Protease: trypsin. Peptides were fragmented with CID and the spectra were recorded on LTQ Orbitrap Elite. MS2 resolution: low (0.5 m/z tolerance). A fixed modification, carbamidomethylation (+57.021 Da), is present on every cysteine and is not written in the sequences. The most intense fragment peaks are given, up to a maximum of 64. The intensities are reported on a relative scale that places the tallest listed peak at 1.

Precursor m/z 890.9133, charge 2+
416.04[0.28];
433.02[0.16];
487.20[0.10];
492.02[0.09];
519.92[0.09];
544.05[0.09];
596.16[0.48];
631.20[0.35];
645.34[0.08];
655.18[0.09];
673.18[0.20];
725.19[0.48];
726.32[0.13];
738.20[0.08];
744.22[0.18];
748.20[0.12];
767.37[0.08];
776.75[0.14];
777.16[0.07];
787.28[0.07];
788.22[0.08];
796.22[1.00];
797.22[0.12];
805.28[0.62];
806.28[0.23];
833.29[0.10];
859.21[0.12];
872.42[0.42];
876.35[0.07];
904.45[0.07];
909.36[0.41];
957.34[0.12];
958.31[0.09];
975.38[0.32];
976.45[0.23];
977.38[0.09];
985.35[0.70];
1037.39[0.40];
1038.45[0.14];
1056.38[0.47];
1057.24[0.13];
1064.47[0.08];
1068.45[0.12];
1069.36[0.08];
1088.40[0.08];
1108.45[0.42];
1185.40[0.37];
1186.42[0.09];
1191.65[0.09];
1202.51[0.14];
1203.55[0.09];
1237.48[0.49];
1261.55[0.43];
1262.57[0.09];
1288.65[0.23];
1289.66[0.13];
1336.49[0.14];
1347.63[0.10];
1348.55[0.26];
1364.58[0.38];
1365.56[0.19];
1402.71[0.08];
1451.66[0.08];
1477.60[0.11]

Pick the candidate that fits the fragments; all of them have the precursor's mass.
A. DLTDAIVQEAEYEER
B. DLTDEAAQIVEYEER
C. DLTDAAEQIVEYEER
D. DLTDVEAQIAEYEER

D: DLTDVEAQIAEYEER.

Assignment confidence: 99%
Peak identities: y3 433.02; y4 596.16; y5 725.19; y6 796.22; y7 909.36; y8 1037.39; y9 1108.45; y10 1237.48; y11 1336.49; y12 1451.66; y13++ 776.75; y14++ 833.29; b5 544.05; b6 673.18; b7 744.22; b8 872.42; b9 985.35; b10 1056.38; b11 1185.40; b12 1348.55; b13 1477.60; y3-NH3 416.04; b6-H2O 655.18; a9 957.34; y5 iso1 726.32; y6 iso1 797.22; y8 iso1 1038.45; b10 iso1 1057.24; b11 iso1 1186.42